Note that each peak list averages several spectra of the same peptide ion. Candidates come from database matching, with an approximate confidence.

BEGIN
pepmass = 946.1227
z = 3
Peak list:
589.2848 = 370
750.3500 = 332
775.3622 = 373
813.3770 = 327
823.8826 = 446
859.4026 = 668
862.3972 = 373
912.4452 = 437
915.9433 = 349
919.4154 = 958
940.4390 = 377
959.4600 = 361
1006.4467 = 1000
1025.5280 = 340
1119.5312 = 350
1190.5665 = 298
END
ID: SHFVQDVVLSSDGQFALSGSWDGELR (prob. 90%)
Elemental formula: C125H186N34O42
Theoretical neutral mass: 2835.3464 Da
Backbone bonds with an ion: 11 of 25
Assignments: {"y5": 589.2848, "b14 2+": 750.3500, "y6": 775.3622, "b7": 813.3770, "b15 2+": 823.8826, "b16 2+": 859.4026, "y7": 862.3972, "b8": 912.4452, "b17 2+": 915.9433, "y8": 919.4154, "parent-NH3 3+": 940.4390, "b18 2+": 959.4600, "y9": 1006.4467, "b9": 1025.5280, "y10": 1119.5312, "y11": 1190.5665}

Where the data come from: In terms of species, the sample is from Zea mays. Tandem mass spectra were obtained by CID.